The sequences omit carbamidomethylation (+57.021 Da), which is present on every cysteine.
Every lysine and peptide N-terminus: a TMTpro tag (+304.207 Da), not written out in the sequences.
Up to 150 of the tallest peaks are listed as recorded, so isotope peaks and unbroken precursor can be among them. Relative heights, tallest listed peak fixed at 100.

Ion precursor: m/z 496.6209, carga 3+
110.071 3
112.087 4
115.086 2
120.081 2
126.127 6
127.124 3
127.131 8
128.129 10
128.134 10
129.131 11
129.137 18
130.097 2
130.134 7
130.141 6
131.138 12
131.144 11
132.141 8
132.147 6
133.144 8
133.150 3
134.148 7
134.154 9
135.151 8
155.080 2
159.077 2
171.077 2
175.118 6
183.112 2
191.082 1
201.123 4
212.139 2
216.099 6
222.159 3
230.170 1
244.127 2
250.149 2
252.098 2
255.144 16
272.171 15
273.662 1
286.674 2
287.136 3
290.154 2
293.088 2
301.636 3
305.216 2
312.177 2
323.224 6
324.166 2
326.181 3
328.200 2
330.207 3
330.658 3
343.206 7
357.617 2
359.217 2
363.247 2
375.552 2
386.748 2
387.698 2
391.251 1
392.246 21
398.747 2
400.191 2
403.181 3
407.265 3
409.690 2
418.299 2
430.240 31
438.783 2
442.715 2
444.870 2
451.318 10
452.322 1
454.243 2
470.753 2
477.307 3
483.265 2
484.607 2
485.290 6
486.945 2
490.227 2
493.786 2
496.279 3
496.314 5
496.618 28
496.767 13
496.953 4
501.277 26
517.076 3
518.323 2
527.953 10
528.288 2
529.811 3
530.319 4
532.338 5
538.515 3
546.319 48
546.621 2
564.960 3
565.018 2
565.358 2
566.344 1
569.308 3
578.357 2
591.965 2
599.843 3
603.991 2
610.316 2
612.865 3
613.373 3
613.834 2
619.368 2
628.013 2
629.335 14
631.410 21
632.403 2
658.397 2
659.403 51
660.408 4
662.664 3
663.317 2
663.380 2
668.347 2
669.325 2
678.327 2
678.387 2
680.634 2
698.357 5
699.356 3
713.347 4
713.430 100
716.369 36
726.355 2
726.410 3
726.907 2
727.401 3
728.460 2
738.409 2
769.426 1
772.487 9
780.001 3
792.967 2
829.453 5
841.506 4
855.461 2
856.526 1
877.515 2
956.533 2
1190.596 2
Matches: {"SPGIISQASAPR": "99%"}
Modifications: only the fixed ones; Elemental formula: C58[13C]7H111N17[15N]2O20; Cleavages seen: 10 of 11; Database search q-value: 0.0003; Neutral mass: 1486.841 Da; Order not fixed by the main ion series: P2-G3
Assigned peaks: 659.403 b4; 546.319 b3; 716.369 y7; 430.240 y4; 496.618 precursor 3+; 501.277 y5; 392.246 b1; 631.410 a4; 129.137 tag reporter; 255.144 y2-NH3; 272.171 y2; 629.335 y6; 131.138 tag reporter; 131.144 tag reporter; 129.131 tag reporter; 128.134 tag reporter; 128.129 tag reporter; 772.487 b5; 134.154 tag reporter; 133.144 tag reporter; 135.151 tag reporter; 127.131 tag reporter; 132.141 tag reporter; 343.206 y3; 130.134 tag reporter; 134.148 tag reporter; 130.141 tag reporter; 175.118 y1; 126.127 tag reporter; 216.099 int SQ; 132.147 tag reporter; 698.357 y7-H2O; 829.453 y8; 112.087 immonium R-NH3; 201.123 int IS; 660.408 b4 isotope; 496.953 precursor 3+ isotope; 841.506 b6-H2O; 127.124 tag reporter; 699.356 y7-H2O isotope; 133.150 tag reporter; 287.136 int SQA; 326.181 y3-NH3; 483.265 y5-H2O; 183.112 int IS-H2O; 518.323 a3; 159.077 int AS; 305.216 intact tag; 155.080 int PG

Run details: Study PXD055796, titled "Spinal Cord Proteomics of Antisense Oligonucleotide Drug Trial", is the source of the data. In terms of species, the sample is from Homo sapiens. Sample conditions: run type: fraction series; material: spinal cord tissue; extract: high-pH reversed-phase peptide fraction; fraction: 87. The sample was digested using trypsin. Instrument: Orbitrap Astral, HCD.